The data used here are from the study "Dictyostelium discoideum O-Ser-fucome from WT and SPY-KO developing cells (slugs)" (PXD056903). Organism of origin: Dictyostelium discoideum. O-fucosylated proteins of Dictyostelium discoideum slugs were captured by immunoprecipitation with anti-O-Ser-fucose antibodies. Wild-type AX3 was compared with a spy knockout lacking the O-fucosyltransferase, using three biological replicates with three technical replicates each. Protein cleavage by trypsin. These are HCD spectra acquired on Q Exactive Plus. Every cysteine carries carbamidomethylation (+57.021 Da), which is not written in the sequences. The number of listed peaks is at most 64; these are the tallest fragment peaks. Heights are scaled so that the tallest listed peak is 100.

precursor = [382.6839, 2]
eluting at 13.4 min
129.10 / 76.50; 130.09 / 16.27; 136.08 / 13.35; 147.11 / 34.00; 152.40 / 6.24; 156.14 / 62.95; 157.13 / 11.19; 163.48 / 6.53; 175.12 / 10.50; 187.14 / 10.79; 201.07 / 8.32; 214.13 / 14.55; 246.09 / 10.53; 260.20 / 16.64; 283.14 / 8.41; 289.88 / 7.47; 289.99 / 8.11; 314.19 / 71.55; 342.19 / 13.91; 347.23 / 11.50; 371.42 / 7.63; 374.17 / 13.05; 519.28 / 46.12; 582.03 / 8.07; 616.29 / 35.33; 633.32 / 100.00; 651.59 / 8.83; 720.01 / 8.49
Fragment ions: {"147.11": "y(1) +K", "260.20": "y(2) +L", "347.23": "y(3) +S", "519.28": "y(5) +GD", "633.32": "y(6) +N", "246.09": "b(2) +MN", "129.10": "y(1)-H2O", "130.09": "y(1)-NH3", "616.29": "y(6)-NH3", "374.17": "precursor-NH3^2+"}
Likeliest peptide: MNGDSLK
Posterior probability: 99%
Modifications: none
Monoisotopic mass: 763.3534 Da
Precursor mass error: -0.3 ppm
Intensity explained: 56%
Backbone bonds with an ion: 5 of 6
Organism: Dictyostelium discoideum
Residues whose order the peaks leave open: G3-D4